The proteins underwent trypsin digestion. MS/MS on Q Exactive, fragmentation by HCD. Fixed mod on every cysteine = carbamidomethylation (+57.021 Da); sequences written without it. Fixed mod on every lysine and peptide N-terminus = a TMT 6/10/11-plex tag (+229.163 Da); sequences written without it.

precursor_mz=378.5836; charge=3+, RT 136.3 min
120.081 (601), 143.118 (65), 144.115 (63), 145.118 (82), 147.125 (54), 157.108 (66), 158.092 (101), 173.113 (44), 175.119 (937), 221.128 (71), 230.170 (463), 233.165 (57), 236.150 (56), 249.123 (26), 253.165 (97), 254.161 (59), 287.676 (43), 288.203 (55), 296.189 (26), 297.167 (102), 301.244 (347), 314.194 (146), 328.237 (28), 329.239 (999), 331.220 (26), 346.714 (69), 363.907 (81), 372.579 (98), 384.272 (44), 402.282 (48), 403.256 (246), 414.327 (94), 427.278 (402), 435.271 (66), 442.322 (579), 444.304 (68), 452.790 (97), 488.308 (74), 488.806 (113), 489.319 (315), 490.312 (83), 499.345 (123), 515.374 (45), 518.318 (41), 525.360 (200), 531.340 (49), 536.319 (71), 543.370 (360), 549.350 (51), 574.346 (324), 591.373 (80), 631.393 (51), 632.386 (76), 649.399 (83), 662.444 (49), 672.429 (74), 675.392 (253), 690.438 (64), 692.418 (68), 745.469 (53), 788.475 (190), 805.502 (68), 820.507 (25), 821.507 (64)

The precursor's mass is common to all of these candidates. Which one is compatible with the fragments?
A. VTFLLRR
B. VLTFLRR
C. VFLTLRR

The answer is VLTFLRR, option B. In terms of matched b and y ions, the counts are 7 for A, 13 for B and 7 for C.

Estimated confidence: 0.99
Peaks accounted for:
329.24: b1
175.12: y1
120.08: imm. F
442.32: b2
230.17: intact tag
427.28: y3-NH3
543.37: b3
301.24: a1
574.35: y4-NH3
675.39: y5-NH3
403.26: y6++
525.36: b3-H2O
788.48: y6-NH3
314.19: y2-NH3
158.09: y1-NH3
372.58: p-H2O+++
414.33: a2
591.37: y4
672.43: b4-H2O
221.13: TF-CO internal
346.71: y5++
805.50: y6
444.30: y3
692.42: y5
157.11: y1-H2O
690.44: b4
662.44: a4
515.37: a3
287.68: y4-NH3++
296.19: y4++
249.12: TF internal
331.22: y2